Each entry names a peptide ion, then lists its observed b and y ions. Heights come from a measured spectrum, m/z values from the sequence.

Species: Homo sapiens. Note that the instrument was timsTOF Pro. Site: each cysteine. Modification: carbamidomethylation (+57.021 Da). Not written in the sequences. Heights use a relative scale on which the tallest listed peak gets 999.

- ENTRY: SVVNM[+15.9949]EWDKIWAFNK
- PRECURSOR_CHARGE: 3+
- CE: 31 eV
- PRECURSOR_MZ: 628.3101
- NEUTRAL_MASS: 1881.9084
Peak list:
261.156	500 = y2+
408.224	481 = y3+
479.261	924 = y4+
547.254	137 = b5+
604.317	412 = y9++
665.341	999 = y5+
676.297	425 = b6+
742.356	481 = y11++
778.425	87 = y6+
799.377	162 = y12++
848.911	599 = y13++
906.520	362 = y7+
977.403	62 = b8+
1021.547	162 = y8+

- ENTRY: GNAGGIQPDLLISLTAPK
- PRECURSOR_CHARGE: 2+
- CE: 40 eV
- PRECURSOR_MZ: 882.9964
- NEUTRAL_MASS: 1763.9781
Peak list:
243.109	475 = b3+
244.166	587 = y2+
300.130	608 = b4+
315.203	384 = y3+
357.152	713 = b5+
416.250	657 = y4+
470.236	943 = b6+
529.334	335 = y5+
598.294	999 = b7+
616.366	461 = y6+
695.347	545 = b8+
729.451	524 = y7+
810.374	154 = b9+
842.535	300 = y8+
923.458	496 = b10+
955.619	573 = y9+
1036.542	314 = b11+
1070.646	70 = y10+
1149.626	154 = b12+
1167.698	950 = y11+
1236.658	349 = b13+
1295.757	531 = y12+
1408.841	286 = y13+
1522.884	461 = y15+

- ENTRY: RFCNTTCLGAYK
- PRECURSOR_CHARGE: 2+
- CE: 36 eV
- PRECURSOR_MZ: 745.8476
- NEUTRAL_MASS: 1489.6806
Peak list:
304.177	324 = b2+
310.176	999 = y2+
381.213	324 = y3+
438.235	236 = y4+
464.207	379 = b3+
551.319	346 = y5+
578.250	263 = b4+
679.298	192 = b5+
711.349	346 = y6+
780.346	143 = b6+
812.397	406 = y7+
913.445	209 = y8+
940.376	417 = b7+
1027.488	247 = y9+
1053.460	192 = b8+
1110.482	225 = b9+
1181.519	132 = b10+
1187.518	225 = y10+
1344.582	121 = b11+

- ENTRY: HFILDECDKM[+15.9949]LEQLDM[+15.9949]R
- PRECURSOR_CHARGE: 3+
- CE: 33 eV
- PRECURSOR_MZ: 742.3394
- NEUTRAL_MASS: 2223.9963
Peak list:
285.135	799 = b2+
322.154	488 = y2+
398.219	932 = b3+
437.181	655 = y3+
511.303	144 = b4+
534.247	888 = y8++
550.265	366 = y4+
579.766	699 = b9++
598.294	611 = y9++
626.330	466 = b5+
655.808	999 = y10++
678.324	766 = y5+
709.826	621 = b11++
735.823	422 = y11++
755.372	699 = b6+
800.344	477 = y12++
807.367	855 = y6+
894.918	633 = b14++
914.400	544 = y14++
915.403	921 = b7+
920.451	455 = y7+
952.432	966 = b15++
970.942	511 = y15++
1030.430	311 = b8+
1044.476	843 = y16++
1067.486	244 = y8+
1195.581	444 = y9+
1310.608	433 = y10+

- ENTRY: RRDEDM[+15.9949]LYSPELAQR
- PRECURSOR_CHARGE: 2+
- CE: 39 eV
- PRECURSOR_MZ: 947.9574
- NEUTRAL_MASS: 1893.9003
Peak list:
428.236	440 = b3+
557.279	948 = b4+
672.306	745 = b5+
713.394	999 = y6+
800.426	593 = y7+
1223.609	542 = y10+
1338.636	390 = y11+